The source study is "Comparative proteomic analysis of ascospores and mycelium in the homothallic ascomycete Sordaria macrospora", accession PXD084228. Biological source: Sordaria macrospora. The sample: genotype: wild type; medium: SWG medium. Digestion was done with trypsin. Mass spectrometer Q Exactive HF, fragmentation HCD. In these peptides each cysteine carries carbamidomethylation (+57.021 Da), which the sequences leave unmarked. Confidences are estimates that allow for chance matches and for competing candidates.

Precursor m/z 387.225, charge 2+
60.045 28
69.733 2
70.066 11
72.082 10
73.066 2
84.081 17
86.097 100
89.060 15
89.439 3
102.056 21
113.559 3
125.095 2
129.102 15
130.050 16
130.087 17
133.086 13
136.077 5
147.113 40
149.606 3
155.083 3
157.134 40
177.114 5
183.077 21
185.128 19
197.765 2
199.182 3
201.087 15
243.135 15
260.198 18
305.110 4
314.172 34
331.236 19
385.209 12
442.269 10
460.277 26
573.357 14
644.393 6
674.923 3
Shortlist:
1) [Acetyl]-SALEAIK [99%]
Mods: acetylation on the N-terminus
Chemical formula: C34H60N8O12
Share of listed intensity explained: 85%
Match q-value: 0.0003
Source protein: Methylthioribose-1-phosphate isomerase (MRI1, A0A8S9A081)
Measured neutral mass: 772.435 Da
Order not fixed by the main ion series: none
Fragment annotation: {"60.045": "imm(S)", "84.081": "imm(K-NH3)", "86.097": "imm(L/I)", "102.056": "a1", "129.102": "y1-H2O", "130.050": "b1", "130.087": "y1-NH3", "147.113": "y1", "157.134": "int AL-CO", "183.077": "b2-H2O", "185.128": "int AL", "201.087": "b2", "243.135": "int LE", "260.198": "y2", "314.172": "b3", "331.236": "y3", "385.209": "int ALEA", "442.269": "y4-H2O", "460.277": "y4", "573.357": "y5", "644.393": "y6"}